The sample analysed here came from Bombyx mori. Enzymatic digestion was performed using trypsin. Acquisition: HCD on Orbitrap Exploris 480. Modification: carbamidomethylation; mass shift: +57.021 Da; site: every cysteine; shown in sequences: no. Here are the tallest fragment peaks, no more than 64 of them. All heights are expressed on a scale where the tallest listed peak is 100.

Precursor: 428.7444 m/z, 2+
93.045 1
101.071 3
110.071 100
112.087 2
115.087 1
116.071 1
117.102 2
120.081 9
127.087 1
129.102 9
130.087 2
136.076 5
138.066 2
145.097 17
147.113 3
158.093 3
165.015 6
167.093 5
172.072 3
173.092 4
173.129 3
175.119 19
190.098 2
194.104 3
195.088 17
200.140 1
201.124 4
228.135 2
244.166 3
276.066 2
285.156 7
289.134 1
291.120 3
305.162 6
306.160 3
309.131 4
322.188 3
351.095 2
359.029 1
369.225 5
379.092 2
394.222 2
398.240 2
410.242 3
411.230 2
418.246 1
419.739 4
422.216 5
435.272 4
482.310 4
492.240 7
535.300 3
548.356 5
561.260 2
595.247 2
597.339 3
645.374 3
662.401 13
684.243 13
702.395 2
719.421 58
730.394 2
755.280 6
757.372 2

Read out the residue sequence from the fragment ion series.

The precursor ion (m/z 428.7444, charge 2+) has a neutral mass of 855.474 Da.

y series, read from the C-terminus, beginning at water plus a proton (19.018):
y1 175.119: +156.101 = R
y2 322.188: +147.069 = F
y3 435.272: +113.084 = L/I
y4 548.356: +113.084 = L/I
y5 662.401: +114.045 = N
y6 719.421: +57.020 = G
Gap from the last y ion to MH+: 137.06 = H

Take a proton (1.007) as the start and read the b series from the N-terminus:
b2 195.088: +194.081 = a gap, perhaps G + H
b3 309.131: +114.043 = N
b4 422.216: +113.085 = L/I
b5 535.300: +113.084 = L/I
Taking water and the last b ion from MH+ leaves 303.17 = a gap, perhaps F + R

Peptide match HGNLIFR; calc. mass 855.472 Da. The masses do not tell L from I, so that choice is not read from the ladders.

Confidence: high
Fragment assignments:
mz,ion
110.071,immonium H
112.087,immonium R-NH3
120.081,immonium F
158.093,y1-NH3
167.093,a2
172.072,GN internal
175.119,y1
195.088,b2
200.140,NL-CO internal
228.135,NL internal
285.156,GNL internal
291.120,b3-H2O
305.162,y2-NH3
309.131,b3
322.188,y2
394.222,a4
398.240,GNLI internal
418.246,y3-NH3
419.739,precursor-H2O^2+
422.216,b4
435.272,y3
535.300,b5
548.356,y4
645.374,y5-NH3
662.401,y5
702.395,y6-NH3
719.421,y6